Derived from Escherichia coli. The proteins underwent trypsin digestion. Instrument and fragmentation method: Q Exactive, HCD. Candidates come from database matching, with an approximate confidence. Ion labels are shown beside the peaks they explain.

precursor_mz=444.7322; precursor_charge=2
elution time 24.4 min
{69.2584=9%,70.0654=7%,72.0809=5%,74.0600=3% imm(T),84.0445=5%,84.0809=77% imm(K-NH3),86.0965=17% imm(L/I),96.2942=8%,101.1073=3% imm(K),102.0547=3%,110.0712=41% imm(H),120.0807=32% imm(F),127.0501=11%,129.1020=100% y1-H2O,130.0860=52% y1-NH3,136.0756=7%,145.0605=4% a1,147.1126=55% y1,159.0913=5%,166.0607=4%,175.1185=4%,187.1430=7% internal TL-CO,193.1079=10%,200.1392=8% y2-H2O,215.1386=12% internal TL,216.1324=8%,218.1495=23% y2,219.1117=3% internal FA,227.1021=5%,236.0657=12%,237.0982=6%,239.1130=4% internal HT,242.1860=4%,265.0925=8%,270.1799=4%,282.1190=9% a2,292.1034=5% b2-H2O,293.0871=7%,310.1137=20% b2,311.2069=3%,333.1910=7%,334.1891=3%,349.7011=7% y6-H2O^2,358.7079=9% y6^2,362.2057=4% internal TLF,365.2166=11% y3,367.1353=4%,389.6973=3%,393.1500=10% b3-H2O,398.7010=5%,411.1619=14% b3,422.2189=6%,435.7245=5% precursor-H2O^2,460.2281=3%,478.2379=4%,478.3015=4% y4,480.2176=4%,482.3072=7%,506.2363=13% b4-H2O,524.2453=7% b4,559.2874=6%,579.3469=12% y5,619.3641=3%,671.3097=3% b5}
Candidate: [Carbamidomethyl]-DHTLFAK [moderate] or DH[Carbamidomethyl]TLFAK [very weak] or D[Carbamidomethyl]HTLFAK [very weak]
Positional isomers that this scan does not fully resolve.
Taxon: Escherichia coli